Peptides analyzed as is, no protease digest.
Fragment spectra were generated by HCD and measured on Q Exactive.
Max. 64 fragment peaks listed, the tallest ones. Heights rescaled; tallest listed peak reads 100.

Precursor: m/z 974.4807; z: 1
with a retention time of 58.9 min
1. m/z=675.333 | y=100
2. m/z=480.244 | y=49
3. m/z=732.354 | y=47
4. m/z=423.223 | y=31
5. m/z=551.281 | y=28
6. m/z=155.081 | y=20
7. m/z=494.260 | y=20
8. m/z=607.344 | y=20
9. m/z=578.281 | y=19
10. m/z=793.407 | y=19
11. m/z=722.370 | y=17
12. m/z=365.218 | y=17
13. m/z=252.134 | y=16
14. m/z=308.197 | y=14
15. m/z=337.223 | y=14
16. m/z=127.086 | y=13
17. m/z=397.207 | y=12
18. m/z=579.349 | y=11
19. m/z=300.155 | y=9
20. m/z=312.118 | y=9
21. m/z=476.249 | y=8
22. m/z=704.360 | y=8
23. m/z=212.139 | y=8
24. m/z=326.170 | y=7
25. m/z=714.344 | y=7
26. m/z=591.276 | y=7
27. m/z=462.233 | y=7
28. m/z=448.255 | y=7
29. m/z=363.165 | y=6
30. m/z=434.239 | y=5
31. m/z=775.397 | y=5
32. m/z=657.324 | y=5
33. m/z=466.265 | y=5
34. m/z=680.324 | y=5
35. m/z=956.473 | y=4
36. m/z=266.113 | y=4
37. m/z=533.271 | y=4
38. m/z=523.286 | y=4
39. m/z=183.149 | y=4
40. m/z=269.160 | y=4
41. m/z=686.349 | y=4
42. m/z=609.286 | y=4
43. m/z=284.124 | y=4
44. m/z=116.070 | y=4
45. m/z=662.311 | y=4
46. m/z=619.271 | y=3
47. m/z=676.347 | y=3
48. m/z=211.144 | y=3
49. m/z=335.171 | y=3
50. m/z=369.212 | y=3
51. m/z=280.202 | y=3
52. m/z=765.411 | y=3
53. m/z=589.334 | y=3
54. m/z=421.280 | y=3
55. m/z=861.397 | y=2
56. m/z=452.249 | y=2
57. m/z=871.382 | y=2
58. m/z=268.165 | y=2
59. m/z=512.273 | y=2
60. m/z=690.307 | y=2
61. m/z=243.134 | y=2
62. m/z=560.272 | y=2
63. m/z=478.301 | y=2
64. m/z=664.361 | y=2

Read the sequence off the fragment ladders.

Precursor m/z 974.4807, charge 1+, neutral mass 973.473 Da.

Stepping through the y ions from the C-terminus, beginning from water plus a proton (19.018):
y? 578.281: +559.263 = a gap, left open
y? 675.333: +97.052 = P
y? 732.354: +57.021 = G
y? 861.397: +129.043 = E
From the last y ion to the intact peptide (MH+): 113.08 = L/I

b-ion ladder, read starting at the N-terminus, from a single proton (1.007):
b2 243.134: +242.127 = perhaps E + L/I, or K + N (order unknown)
b3 300.155: +57.021 = G
b4 397.207: +97.052 = P
b5 494.260: +97.053 = P
b6 607.344: +113.084 = L/I
b7 722.370: +115.026 = D
b8 793.407: +71.037 = A
Mass difference, last b ion to MH+ minus H2O: 163.06 = Y

The matched peptide reads LEGPPLDAY and has a calculated mass of 973.476 Da. These steps cannot tell L from I.

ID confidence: firm
Fragment ions:
y5 578.281
y6 675.333
y7 732.354
y8 861.397
b2 243.134
b3 300.155
b4 397.207
b5 494.260
b6 607.344
b7 722.370
b8 793.407
y5-H2O 560.272
y6-H2O 657.324
y7-H2O 714.344
b5-H2O 476.249
b6-H2O 589.334
b7-H2O 704.360
b8-H2O 775.397
a4 369.212
a5 466.265
a6 579.349
a8 765.411
precursor-H2O 956.473
internal-GP-CO 127.086
internal-GP 155.081
internal-PL-CO 183.149
internal-PL 211.144
internal-GPP 252.134
internal-EGP-H2O 266.113
internal-EGP 284.124
internal-PPL 308.197
internal-PLD 326.170
internal-GPPL 365.218
internal-PPLD 423.223